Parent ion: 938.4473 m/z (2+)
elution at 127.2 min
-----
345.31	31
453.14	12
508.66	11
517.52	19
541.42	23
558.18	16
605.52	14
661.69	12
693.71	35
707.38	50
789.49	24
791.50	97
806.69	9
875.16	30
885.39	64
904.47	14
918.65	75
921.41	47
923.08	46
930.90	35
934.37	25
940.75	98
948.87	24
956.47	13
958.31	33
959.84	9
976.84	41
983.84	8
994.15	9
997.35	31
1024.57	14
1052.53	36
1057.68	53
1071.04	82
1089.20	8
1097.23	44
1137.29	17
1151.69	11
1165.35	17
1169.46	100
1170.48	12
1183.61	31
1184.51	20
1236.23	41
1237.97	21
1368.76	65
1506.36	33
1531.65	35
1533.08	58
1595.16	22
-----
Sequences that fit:
  AEFDMLDTFIANYGIR 0.90
Monoisotopic mass: 1874.8873 Da
Mass error: -3.9 ppm
Intensity explained: 28%
Bonds covered: 5 of 15
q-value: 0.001
Neutral mass: 1874.880 Da
Order taken from the database: A1-L6, D7-F9, A11-N12, G14-R16
Fragment annotation: 345.31 -> y3, 605.52 -> y5-NH3, 693.71 -> y6, 707.38 -> b6, 789.49 -> y7-NH3, 806.69 -> y7, 1052.53 -> b9-H2O, 1151.69 -> y10-H2O, 1169.46 -> y10, 1170.48 -> y10 13C, 1183.61 -> b10, 1184.51 -> b10 13C, 1368.76 -> b12, 1531.65 -> b13

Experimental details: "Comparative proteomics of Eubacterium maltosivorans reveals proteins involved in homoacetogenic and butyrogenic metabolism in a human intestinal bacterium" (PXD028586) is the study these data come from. Sample organism: Eubacterium maltosivorans. Recorded for this sample: material: cells; time: late exponential phase. The proteins underwent trypsin digestion. Mass spectrometer LTQ Orbitrap, fragmentation CID. Fragments were measured at unit resolution, so match them within 0.5 m/z.